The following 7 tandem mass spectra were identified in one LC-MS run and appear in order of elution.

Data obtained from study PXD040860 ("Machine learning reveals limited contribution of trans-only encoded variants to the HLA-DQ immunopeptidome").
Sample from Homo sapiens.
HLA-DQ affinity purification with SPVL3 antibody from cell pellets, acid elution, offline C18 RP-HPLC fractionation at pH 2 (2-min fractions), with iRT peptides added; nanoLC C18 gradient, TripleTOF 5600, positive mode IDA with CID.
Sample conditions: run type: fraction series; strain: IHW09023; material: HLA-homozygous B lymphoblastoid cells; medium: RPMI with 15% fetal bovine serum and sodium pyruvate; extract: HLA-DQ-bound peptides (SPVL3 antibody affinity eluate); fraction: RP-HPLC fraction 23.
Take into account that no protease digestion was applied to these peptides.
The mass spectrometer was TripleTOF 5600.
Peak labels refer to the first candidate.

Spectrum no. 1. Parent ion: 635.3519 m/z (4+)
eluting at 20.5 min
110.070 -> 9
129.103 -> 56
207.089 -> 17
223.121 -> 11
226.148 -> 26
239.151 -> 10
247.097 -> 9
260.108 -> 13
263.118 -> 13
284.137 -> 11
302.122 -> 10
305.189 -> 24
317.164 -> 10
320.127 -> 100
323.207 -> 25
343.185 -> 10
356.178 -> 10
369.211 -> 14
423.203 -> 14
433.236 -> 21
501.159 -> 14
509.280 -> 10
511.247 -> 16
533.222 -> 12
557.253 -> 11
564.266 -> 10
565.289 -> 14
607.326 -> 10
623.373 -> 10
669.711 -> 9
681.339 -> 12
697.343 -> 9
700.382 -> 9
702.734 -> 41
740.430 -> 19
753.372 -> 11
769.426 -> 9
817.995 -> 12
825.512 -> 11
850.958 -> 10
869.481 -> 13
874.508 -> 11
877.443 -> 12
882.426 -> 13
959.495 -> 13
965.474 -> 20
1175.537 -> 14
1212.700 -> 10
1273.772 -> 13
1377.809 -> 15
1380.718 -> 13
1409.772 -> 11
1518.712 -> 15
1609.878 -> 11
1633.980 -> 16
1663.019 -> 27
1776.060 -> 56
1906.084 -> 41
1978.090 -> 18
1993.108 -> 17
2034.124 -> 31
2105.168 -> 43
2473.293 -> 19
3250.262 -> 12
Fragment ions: y_3 +PM(+15.99)G at 320.127 | b_2 +KP at 226.148 | b_3 +P at 323.207 | b_15 at 1663.019 | b_16 +L at 1776.060 | b_19(3+) +MQA at 702.734 | b_20(3+) +L at 740.430 | y_3-H2O at 302.122 | y_4-CH4SO at 369.211 | b_3-H2O at 305.189
Match: KPPKPVSKMRMATPLLMQALPM(+15.99)G
Reliability: fairly high
Alternatives: none in contention

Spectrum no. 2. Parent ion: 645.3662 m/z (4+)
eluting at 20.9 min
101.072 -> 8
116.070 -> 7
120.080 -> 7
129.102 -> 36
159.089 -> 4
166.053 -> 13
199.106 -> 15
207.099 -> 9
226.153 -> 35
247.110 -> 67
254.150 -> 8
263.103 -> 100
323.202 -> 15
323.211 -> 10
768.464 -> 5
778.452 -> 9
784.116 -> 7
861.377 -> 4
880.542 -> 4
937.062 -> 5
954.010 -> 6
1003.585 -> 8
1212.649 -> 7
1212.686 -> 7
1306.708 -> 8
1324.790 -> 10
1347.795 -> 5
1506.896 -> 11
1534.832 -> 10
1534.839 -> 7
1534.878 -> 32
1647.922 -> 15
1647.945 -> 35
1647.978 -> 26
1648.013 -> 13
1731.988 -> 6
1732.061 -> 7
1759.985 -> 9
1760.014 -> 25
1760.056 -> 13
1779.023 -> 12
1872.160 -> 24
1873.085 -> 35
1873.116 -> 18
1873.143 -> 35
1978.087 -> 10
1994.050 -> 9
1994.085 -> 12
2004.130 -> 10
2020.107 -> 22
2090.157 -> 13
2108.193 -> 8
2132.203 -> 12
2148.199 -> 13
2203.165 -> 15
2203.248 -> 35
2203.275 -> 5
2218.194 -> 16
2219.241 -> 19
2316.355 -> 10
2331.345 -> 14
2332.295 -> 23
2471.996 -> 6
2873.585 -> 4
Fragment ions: y_1 +M(+15.99) at 166.053 | y_2 +P at 263.103 | b_2 +PK at 226.153 | b_3 +P at 323.211 | b_16 at 1760.014 | b_16(2+) at 880.542 | b_17 +L at 1873.085 | b_17(2+) at 937.062 | b_18 +M at 2004.130 | b_19 +Q at 2132.203 | b_20 +A at 2203.248 | b_21 +L at 2316.355 | y_2-CH4SO at 199.106 | imm Q at 101.072
Match: PKPPKPVSKMRMATPLLMQALPM(+15.99)
Reliability: fairly high
Alternatives: PKPPKPVSKMRMATPLLM(+15.99)QALPM [very low]

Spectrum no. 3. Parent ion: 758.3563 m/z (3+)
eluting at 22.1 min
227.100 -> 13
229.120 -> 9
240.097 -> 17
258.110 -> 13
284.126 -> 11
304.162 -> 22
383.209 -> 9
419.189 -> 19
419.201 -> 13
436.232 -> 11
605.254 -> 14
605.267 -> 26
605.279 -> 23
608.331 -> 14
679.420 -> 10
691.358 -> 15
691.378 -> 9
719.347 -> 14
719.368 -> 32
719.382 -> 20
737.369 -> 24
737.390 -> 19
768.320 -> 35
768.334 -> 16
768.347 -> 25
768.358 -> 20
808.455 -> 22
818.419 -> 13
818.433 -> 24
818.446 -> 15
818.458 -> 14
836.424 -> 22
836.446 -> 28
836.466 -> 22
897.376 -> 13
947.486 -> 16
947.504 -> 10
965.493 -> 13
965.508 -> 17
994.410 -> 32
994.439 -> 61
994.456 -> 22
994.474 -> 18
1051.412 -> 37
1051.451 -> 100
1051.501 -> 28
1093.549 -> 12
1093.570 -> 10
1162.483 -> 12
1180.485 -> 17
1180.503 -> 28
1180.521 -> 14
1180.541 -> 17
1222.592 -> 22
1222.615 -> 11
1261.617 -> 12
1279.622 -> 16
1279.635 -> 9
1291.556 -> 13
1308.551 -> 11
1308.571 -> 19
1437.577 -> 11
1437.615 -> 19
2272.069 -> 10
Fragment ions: y_2 +RE at 304.162 | y_3 +D at 419.189 | y_4 +W at 605.267 | y_5 +Y at 768.334 | y_6 +E at 897.376 | y_7 +P at 994.439 | y_8 +G at 1051.451 | y_9 +E at 1180.485 | y_10 +Q at 1308.551 | y_11 +E at 1437.577 | b_2 +EP at 227.100 | b_3 +R at 383.209 | b_6 +APW at 737.369 | b_7 +V at 836.446 | b_8 +E at 965.493 | b_9 +Q at 1093.549 | b_10 +E at 1222.592 | b_11 +G at 1279.622 | y_9-H2O at 1162.483 | b_4-H2O at 436.232 | b_6-H2O at 719.368 | b_7-H2O at 818.433 | b_8-H2O at 947.486 | b_11-H2O at 1261.617 | a_7 at 808.455 | int VE at 229.120 | int EQ-H2O at 240.097 | int EQ at 258.110 | int EGP at 284.126 | int PRAPW at 608.331
Match: EPRAPWVEQEGPEYWDRE
Reliability: high
Alternatives: none in contention

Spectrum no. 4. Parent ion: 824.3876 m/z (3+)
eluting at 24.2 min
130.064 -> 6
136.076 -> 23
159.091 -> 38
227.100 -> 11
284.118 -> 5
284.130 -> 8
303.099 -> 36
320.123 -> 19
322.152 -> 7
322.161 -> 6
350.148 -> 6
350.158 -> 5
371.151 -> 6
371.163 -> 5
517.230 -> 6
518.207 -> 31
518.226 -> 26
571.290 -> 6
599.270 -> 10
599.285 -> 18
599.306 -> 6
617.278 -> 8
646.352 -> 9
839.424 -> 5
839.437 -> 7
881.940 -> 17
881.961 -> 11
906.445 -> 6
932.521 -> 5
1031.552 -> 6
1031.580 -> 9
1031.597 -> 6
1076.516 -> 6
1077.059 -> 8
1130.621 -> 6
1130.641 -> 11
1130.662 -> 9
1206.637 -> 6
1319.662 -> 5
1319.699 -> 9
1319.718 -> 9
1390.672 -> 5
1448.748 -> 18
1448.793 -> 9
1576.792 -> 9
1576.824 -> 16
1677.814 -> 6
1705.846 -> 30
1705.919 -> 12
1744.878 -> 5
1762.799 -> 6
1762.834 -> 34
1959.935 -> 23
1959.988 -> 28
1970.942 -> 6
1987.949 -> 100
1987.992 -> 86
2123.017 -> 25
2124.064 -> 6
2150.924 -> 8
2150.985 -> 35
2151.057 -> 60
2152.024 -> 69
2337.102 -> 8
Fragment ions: y_2 +WD at 320.123 | b_5 at 599.285 | b_11 at 1319.699 | b_12 +E at 1448.748 | b_13 +Q at 1576.792 | b_14 +E at 1705.846 | b_15(2+) +G at 881.940 | b_18 +PEY at 2152.024 | b_18(2+) at 1076.516 | b_8-NH3 at 906.445 | b_15-H2O at 1744.878 | b_17-H2O at 1970.942 | a_5 at 571.290 | int EGP at 284.130 | imm Y at 136.076 | imm W at 159.091
Match: SPREEPRAPWIEQEGPEYWD
Reliability: fairly high
Alternatives: none in contention

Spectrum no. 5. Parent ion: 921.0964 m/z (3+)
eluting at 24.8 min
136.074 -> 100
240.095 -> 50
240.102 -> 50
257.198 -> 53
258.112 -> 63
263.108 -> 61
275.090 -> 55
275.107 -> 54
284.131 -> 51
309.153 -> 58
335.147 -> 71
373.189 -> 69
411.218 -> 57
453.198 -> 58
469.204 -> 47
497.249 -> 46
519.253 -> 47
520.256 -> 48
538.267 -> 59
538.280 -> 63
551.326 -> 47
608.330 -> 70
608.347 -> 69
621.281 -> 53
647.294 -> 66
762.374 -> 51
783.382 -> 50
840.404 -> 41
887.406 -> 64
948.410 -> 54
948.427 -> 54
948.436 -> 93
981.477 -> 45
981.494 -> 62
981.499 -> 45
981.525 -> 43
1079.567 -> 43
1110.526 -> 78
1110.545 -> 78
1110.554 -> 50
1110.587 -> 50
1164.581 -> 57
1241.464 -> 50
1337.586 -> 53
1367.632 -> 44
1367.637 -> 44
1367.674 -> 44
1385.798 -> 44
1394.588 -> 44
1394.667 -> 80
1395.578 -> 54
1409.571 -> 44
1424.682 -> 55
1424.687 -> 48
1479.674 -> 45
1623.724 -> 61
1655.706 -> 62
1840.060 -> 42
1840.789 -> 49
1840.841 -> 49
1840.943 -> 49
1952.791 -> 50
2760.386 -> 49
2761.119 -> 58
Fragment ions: y_4 at 519.253 | y_5 +Q at 647.294 | y_7 +WD at 948.410 | y_10 +PEY at 1337.586 | y_11 +G at 1394.588 | b_8 at 981.499 | b_9 +E at 1110.545 | b_11 +QE at 1367.637 | b_12 +G at 1424.682 | y_3-NH3 at 373.189 | b_5-H2O(2+) at 284.131 | imm Y at 136.074 | y_11 13C at 1395.578
Match: MEPRAPWIEQEGPEYWDQETRN
Reliability: fairly high
Alternatives: none in contention

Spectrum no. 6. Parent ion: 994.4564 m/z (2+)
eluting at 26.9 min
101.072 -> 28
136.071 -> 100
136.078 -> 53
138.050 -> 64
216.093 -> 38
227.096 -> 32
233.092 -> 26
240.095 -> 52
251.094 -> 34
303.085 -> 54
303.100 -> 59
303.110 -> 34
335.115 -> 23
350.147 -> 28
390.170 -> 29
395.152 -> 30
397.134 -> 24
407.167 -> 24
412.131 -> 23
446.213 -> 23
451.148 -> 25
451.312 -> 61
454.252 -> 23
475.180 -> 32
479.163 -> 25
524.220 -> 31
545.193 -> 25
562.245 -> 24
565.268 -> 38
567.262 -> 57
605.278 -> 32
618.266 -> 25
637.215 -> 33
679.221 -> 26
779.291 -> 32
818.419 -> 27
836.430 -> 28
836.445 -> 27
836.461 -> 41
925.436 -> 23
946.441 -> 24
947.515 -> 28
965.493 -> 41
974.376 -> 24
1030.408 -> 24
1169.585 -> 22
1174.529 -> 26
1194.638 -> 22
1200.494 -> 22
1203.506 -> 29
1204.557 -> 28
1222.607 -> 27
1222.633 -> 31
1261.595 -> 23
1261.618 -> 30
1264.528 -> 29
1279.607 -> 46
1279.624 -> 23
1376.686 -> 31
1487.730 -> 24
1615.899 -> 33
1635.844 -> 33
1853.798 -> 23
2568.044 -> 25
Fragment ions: b_2 +EP at 227.096 | b_4 +RA at 454.252 | b_7 +PWV at 836.445 | b_8 +E at 965.493 | b_10 +QE at 1222.607 | b_11 +G at 1279.607 | b_12 +P at 1376.686 | b_7-H2O at 818.419 | b_8-H2O at 947.515 | b_10-H2O at 1204.557 | b_11-H2O at 1261.595 | b_13-H2O at 1487.730 | imm Q at 101.072 | imm Y at 136.078
Match: EPRAPWVEQEGPEYWD
Reliability: fairly high
Alternatives: none in contention

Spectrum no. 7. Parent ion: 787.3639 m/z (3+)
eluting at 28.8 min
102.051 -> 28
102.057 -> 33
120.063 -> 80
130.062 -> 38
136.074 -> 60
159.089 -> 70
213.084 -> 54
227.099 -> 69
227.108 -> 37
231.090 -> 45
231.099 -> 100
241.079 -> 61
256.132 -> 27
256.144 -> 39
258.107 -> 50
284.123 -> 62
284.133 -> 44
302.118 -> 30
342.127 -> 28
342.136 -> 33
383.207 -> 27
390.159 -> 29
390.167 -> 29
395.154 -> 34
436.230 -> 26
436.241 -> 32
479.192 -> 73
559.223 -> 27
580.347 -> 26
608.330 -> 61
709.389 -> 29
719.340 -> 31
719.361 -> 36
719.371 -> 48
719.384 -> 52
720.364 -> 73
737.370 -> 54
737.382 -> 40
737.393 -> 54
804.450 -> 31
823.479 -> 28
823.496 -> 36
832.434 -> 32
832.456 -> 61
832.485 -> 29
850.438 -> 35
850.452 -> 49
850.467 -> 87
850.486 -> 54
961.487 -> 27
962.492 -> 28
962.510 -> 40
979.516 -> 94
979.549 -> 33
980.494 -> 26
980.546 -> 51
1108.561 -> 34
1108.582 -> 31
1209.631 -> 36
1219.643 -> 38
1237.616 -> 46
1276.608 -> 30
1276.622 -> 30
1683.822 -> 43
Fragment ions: y_1 +T at 120.063 | b_2 +EP at 227.099 | b_3 +R at 383.207 | b_6 +APW at 737.370 | b_7 +I at 850.452 | b_8 +E at 979.516 | y_2-H2O at 231.099 | b_4-H2O at 436.230 | b_6-H2O at 719.361 | b_6-NH3 at 720.364 | b_7-H2O at 832.456 | b_8-H2O at 961.487 | b_8-NH3 at 962.492 | b_11-NH3 at 1276.608 | a_1 at 102.057 | int EGP at 284.123 | int PEY at 390.167 | int EYW at 479.192 | int PRAPW at 608.330 | imm Y at 136.074 | imm W at 159.089
Match: EPRAPWIEQEGPEYWDQET
Reliability: fairly high
Alternatives: none in contention